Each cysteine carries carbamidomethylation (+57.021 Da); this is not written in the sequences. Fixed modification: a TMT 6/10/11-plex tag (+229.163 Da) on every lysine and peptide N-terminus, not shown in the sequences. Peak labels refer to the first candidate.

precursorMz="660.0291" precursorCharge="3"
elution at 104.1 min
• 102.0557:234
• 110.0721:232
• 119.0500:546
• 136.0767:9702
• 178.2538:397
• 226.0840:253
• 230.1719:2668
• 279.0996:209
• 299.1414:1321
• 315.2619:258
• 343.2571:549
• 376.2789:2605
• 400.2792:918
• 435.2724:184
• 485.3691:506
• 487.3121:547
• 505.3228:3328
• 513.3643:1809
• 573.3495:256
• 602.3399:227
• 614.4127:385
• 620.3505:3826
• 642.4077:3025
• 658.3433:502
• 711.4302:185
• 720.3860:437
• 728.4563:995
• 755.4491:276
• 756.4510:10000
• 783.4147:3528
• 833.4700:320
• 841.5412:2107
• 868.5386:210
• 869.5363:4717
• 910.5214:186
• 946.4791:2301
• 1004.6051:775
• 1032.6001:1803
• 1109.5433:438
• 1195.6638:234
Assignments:
102.0557,imm(E)
136.0767,imm(Y)
230.1719,tag ion
279.0996,internal YD
315.2619,a1
343.2571,b1
376.2789,y1
400.2792,b2
485.3691,a3
487.3121,y2-H2O
505.3228,y2
513.3643,b3
602.3399,y3-H2O
614.4127,a4
620.3505,y3
642.4077,b4
728.4563,a5
756.4510,b5
783.4147,y4
841.5412,a6
869.5363,b6
946.4791,y5
1004.6051,a7
1032.6001,b7
1109.5433,y6
1195.6638,b8
Putative peptide: LGLENLYYYDEK 99%
Monoisotopic mass: 1977.0501 Da; Error: +7.8 ppm; Share of listed intensity explained: 92%; Bonds covered: 11 of 11; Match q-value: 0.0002; Source protein: Oligoendopeptidase, M3 family (Dhaf_2943, B8FYP3); Taxon: Desulfitobacterium hafniense; Measured neutral mass: 1977.065 Da

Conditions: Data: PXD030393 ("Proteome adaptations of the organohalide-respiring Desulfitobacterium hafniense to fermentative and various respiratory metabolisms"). Organism(s): Desulfitobacterium hafniense DCB-2. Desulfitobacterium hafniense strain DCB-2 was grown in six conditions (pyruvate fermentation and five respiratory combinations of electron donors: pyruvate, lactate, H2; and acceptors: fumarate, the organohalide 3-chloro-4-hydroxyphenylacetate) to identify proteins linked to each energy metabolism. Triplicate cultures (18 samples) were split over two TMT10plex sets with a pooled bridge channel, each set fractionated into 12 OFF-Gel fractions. Experimental condition: strain: DCB-2; material: cells; extract: OFF-Gel peptide fraction; fraction: 01. Peptides were produced with trypsin as the protease. Instrument = Orbitrap Fusion Lumos; fragmentation = HCD.